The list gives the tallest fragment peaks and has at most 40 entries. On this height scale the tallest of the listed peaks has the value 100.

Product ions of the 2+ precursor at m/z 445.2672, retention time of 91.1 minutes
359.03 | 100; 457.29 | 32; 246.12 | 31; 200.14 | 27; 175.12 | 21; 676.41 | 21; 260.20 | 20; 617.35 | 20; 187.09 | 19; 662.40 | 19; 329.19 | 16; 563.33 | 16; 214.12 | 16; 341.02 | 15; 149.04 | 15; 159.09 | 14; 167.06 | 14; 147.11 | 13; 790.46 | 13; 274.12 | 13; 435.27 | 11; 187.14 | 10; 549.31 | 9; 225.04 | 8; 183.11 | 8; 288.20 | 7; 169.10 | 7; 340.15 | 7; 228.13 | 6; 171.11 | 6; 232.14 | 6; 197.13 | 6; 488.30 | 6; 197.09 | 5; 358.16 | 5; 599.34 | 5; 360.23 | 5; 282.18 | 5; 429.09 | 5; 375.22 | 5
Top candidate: VNIQFLR
ID confidence: very strong, 99%
Chemical formula: C41H68N12O10; Precursor mass error: +1.9 ppm; Intensity explained: 19%; Bond coverage: 6 of 6; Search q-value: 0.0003; Protein: Bile salt export pump (Abcb11, O70127); Taxon: Rattus norvegicus; Observed mass: 888.520 Da
Identified fragments:
m/z 175.12: y1
m/z 197.09: b2-NH3
m/z 214.12: b2
m/z 288.20: y2
m/z 435.27: y3
m/z 563.33: y4
m/z 676.41: y5
m/z 790.46: y6

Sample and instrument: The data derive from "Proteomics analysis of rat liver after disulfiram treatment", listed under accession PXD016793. Species sampled: Rattus norvegicus. The sample: strain: Sprague-Dawley; material: liver; treatment: disulfiram; dose: 100 mg/kg body weight; medium: standard diet; time: 12 weeks. Proteins were proteolysed with trypsin. Spectra were acquired by HCD fragmentation; the instrument was Q Exactive.